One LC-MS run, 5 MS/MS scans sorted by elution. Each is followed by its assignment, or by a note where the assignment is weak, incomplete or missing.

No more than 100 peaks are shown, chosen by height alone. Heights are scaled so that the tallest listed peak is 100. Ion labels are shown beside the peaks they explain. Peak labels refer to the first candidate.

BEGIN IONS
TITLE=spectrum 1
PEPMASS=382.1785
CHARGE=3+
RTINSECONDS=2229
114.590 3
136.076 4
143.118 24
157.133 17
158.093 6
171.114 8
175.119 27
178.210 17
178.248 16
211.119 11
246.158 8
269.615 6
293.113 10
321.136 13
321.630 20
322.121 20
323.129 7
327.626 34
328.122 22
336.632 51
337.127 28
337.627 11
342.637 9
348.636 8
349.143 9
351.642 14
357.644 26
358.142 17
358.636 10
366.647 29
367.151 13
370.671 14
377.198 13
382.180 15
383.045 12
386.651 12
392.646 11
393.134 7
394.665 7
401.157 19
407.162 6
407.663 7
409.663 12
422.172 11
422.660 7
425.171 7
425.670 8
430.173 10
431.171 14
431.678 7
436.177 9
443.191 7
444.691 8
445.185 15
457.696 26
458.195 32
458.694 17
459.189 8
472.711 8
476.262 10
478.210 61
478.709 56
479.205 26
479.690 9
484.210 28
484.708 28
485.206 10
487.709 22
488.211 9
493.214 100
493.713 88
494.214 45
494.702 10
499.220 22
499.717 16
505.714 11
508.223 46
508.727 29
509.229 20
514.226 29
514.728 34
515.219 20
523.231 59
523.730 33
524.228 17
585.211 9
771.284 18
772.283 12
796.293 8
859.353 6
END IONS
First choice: unknown
Measured neutral mass: 1143.514 Da

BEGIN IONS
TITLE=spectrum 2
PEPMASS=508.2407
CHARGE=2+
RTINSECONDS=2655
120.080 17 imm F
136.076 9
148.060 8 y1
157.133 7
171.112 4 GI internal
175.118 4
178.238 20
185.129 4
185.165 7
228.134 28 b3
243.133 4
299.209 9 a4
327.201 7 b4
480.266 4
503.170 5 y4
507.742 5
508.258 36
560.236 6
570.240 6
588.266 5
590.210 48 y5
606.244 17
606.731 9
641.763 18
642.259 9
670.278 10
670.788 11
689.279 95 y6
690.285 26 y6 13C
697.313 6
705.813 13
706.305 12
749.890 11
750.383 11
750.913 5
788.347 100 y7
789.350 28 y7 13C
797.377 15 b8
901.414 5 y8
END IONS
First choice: GGIVVSFDAE with a sodium ion in place of a proton (+21.982 Da) (unlocalised)
Conf.: fairly confident
Other candidates: -
Measured neutral mass: 1014.467 Da

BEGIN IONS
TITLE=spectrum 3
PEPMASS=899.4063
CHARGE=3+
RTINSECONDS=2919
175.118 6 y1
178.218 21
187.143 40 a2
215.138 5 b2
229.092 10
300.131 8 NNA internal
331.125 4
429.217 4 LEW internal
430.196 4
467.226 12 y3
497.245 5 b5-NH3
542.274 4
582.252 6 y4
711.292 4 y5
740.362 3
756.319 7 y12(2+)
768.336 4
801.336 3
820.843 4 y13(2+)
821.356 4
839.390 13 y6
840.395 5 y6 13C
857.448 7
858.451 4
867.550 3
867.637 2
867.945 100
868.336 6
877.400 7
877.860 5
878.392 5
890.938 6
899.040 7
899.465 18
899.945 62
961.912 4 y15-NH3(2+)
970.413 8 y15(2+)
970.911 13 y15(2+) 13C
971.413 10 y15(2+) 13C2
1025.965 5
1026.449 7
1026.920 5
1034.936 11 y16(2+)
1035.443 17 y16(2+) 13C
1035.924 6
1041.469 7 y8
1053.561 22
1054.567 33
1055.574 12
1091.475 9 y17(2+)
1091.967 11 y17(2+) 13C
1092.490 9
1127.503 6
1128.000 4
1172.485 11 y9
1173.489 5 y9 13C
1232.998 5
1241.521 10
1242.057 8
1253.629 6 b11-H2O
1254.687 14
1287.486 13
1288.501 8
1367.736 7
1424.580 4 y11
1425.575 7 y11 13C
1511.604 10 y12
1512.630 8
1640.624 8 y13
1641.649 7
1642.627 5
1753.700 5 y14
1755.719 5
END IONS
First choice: TINNALEWLESHDMSDKEDYER as its M+1 isotope
Conf.: confident
Other candidates: -
Measured neutral mass: 2695.197 Da (M+1 peak)

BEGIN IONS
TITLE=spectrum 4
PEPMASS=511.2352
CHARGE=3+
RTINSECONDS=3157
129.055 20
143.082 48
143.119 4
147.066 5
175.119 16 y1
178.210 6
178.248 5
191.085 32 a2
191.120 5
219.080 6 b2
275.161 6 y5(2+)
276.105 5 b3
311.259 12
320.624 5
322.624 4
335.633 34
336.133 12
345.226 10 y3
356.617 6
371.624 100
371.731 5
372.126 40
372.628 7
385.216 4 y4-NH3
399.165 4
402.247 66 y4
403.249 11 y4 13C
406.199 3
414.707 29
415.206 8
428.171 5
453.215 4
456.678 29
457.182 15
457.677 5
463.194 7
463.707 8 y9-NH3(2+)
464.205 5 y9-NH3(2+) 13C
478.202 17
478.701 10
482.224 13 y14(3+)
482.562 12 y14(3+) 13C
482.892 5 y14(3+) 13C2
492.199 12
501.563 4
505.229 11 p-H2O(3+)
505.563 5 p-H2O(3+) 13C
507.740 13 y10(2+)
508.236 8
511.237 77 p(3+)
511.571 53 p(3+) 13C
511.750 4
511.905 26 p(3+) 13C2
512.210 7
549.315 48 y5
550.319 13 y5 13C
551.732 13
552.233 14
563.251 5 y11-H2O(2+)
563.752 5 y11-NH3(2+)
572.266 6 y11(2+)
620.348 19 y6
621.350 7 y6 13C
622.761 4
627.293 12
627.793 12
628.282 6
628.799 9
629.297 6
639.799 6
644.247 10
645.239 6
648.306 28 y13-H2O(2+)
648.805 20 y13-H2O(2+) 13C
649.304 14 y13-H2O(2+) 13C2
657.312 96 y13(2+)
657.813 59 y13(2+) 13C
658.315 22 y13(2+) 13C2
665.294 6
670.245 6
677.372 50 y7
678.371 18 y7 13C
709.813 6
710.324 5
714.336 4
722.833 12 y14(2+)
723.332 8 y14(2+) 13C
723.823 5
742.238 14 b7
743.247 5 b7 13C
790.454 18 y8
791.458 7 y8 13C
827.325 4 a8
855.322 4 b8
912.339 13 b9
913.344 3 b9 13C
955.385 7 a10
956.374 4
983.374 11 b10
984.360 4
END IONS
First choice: SMGLEADLGAFGGIR + a calcium ion in place of two protons (+37.947 Da) (site open)
Conf.: fairly confident
Other candidates: -
Measured neutral mass: 1530.684 Da

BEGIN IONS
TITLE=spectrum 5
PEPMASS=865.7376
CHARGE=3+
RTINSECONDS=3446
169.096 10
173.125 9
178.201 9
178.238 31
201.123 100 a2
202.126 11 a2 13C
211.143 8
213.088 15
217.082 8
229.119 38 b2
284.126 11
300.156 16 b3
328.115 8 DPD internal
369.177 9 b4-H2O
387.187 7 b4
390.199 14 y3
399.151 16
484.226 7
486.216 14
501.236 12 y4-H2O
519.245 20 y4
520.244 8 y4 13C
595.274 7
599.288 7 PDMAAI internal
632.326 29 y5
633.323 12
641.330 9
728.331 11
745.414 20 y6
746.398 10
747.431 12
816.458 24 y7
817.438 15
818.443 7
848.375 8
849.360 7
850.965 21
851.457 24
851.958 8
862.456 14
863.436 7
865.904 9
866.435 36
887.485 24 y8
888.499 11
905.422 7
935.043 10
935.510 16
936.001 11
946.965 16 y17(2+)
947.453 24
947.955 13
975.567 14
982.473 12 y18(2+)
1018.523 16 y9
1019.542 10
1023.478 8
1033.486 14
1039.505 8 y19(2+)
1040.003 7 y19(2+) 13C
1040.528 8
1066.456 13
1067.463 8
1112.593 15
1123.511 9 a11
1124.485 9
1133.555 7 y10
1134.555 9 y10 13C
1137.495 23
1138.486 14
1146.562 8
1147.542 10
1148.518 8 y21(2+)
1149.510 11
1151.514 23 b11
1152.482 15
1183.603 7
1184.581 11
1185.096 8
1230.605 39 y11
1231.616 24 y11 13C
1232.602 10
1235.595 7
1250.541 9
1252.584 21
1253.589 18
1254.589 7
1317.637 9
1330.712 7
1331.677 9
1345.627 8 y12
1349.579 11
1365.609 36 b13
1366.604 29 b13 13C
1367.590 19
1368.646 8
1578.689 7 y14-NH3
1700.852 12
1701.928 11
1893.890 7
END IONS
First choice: DIASMNAPLSEVDPDMAAIIENEK and a sodium ion in place of a proton (+21.982 Da), position not fixed by the fragments
Conf.: fairly confident
Other candidates: -
Measured neutral mass: 2594.191 Da

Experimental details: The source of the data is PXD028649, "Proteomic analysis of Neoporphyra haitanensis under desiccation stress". The sample derives from Pyropia haitanensis. The study asks how the intertidal red alga Neoporphyra haitanensis responds at the protein level to desiccation and rehydration cycling. Thalli were air-dried to set relative water contents and then rehydrated. These runs compare fully hydrated thalli with thalli dried to 5% relative water content, using label-free proteomics. Sample conditions: material: thalli; treatment: desiccation to 5% relative water content. Protein digestion was performed with trypsin. The fragmentation method was HCD, and the measurements were made on Orbitrap Fusion Lumos.